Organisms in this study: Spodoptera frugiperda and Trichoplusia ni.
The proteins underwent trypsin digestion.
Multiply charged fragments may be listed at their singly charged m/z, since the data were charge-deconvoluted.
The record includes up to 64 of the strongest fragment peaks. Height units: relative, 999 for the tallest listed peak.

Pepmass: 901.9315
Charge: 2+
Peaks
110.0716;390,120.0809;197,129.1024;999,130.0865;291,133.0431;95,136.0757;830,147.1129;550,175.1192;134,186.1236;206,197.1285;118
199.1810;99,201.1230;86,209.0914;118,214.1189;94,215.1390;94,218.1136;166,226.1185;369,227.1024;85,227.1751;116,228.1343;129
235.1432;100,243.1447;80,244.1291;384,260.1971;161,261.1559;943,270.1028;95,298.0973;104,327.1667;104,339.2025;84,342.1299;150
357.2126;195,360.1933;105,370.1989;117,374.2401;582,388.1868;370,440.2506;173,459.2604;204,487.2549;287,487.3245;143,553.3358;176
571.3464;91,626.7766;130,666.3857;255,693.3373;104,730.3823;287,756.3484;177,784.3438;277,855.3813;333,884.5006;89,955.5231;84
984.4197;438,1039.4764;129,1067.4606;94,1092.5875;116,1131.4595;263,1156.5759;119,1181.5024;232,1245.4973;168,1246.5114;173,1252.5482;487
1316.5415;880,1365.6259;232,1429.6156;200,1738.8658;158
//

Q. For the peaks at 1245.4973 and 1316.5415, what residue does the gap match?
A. The gap is 71.0442, which matches alanine (A), residue mass 71.0371.

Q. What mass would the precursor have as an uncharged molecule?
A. It is 1801.848 Da, since (m/z − 1.00728) × 2 gives that value.

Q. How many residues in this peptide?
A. Residues: 15.

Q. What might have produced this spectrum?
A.
* (-17.03)-QLYVC(+57.02)HAEM(+15.99)NAILNK (secure)

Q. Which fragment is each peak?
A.
147.1129	y(1)
261.1559	y(2)
374.2401	y(3)
487.3245	y(4)
1156.5759	y(10)
388.1868	b(3)
487.2549	b(4)
784.3438	b(6)
855.3813	b(7)
984.4197	b(8)
1131.4595	b(9)
1245.4973	b(10)
1316.5415	b(11)
1429.6156	b(12)
129.1024	y(1)-H2O
130.0865	y(1)-NH3
243.1447	y(2)-H2O
244.1291	y(2)-NH3
357.2126	y(3)-NH3
955.5231	y(9)-CH4SO
1067.4606	b(9)-CH4SO
1181.5024	b(10)-CH4SO
1252.5482	b(11)-CH4SO
1365.6259	b(12)-CH4SO
197.1285	a(2)
360.1933	a(3)
459.2604	a(4)
756.3484	a(6)
199.1810	int IL-CO
227.1751	int IL
228.1343	int LN
270.1028	int C(+57.02)H-CO
298.0973	int C(+57.02)H
110.0716	immonium H
133.0431	immonium C(cam)
136.0757	immonium Y
1246.5114	b(10) 13C

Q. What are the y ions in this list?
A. y1, y2, y3, y4 and y10.

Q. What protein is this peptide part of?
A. Probable deoxycytidylate deaminase (LOC118271271, A0A9R0D7C0, Spodoptera frugiperda), residues 88 to 102.

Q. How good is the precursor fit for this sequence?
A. Calculated m/z 901.9318 implies an error of -0.4 ppm.

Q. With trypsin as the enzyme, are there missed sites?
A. Zero missed sites.